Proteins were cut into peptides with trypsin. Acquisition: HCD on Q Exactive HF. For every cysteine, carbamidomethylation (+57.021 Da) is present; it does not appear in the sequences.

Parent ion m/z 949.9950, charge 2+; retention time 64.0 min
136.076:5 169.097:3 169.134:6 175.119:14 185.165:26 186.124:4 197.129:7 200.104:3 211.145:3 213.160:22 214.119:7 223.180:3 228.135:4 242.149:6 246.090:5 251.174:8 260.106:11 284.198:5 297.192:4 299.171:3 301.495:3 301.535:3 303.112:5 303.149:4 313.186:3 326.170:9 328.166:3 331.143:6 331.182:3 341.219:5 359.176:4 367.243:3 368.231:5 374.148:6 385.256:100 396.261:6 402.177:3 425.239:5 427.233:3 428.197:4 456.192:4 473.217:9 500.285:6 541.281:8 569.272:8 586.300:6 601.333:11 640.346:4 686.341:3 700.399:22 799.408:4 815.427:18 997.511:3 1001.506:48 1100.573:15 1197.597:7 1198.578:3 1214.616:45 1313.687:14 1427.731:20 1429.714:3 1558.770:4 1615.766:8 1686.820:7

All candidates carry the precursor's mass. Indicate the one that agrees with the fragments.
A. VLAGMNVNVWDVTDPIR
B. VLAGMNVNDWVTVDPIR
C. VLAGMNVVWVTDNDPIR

The answer is A, VLAGMNVNVWDVTDPIR. Per candidate, the matched b and y ions number 18 for A, 16 for B and 13 for C.

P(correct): 99%
What each peak is: 175.119 is y1, 185.165 is a2, 186.124 is int(NV-CO), 211.145 is int(PI), 213.160 is b2, 214.119 is int(NV), 242.149 is int(LAG), 246.090 is int(MN), 260.106 is int(AGM), 284.198 is b3, 303.112 is int(GMN), 313.186 is int(VNV), 326.170 is int(DPI), 341.219 is b4, 367.243 is y3-H2O, 368.231 is y3-NH3, 374.148 is int(AGMN), 385.256 is y3, 427.233 is int(NVNV), 500.285 is y4, 569.272 is b6-NH3, 586.300 is b6, 601.333 is y5, 700.399 is y6, 799.408 is b8, 815.427 is y7, 1001.506 is y8, 1100.573 is y9, 1197.597 is y10-NH3, 1214.616 is y10, 1313.687 is y11, 1427.731 is y12, 1558.770 is y13, 1686.820 is y15